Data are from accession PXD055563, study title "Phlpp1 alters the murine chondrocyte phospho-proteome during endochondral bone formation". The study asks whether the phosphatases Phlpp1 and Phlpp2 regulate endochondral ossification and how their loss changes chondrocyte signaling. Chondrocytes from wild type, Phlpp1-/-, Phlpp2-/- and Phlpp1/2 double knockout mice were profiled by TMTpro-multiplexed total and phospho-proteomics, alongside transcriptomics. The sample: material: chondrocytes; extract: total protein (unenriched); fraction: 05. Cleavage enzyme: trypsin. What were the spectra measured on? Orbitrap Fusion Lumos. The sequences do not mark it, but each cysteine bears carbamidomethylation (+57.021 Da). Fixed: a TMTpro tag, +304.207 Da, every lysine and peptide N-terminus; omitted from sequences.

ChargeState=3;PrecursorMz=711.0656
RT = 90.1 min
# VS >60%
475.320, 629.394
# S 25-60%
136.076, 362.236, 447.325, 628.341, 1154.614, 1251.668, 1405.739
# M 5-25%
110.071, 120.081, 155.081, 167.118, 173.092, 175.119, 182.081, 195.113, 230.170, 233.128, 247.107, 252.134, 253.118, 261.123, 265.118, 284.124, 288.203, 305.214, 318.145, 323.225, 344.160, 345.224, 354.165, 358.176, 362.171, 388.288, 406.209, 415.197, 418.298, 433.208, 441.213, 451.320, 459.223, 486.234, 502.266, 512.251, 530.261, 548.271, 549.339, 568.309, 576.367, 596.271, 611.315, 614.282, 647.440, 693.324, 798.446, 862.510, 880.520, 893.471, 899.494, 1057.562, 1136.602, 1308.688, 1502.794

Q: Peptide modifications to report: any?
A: None to report.

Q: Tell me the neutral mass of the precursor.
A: 2130.175 Da, from (m/z − 1.00728) × 3.

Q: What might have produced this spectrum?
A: GIPGPPGPPGTTGLPGELGR (confidence 99%)

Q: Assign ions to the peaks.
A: 155.081 -> int(PG); 167.118 -> int(PP-CO); 175.119 -> y(1); 195.113 -> int(PP); 252.134 -> int(PGP); 284.124 -> int(PGE); 305.214 -> intact tag; 345.224 -> y(3); 362.236 -> b(1); 406.209 -> int(PGPPG); 447.325 -> a(2); 475.320 -> b(2); 611.315 -> y(6)-NH3; 628.341 -> y(6); 629.394 -> b(4); 798.446 -> y(8); 862.510 -> b(7)-H2O; 880.520 -> b(7); 899.494 -> y(9); 1057.562 -> y(11); 1136.602 -> y(12)-H2O; 1154.614 -> y(12); 1251.668 -> y(13); 1308.688 -> y(14); 1405.739 -> y(15); 1502.794 -> y(16)

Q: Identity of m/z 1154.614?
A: m/z 1154.614: y(12), the last 12 residues (PGTTGLPGELGR), charge 1+.

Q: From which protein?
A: Collagen alpha-1(IX) chain (Col9a1, Q05722), residues 358 to 377.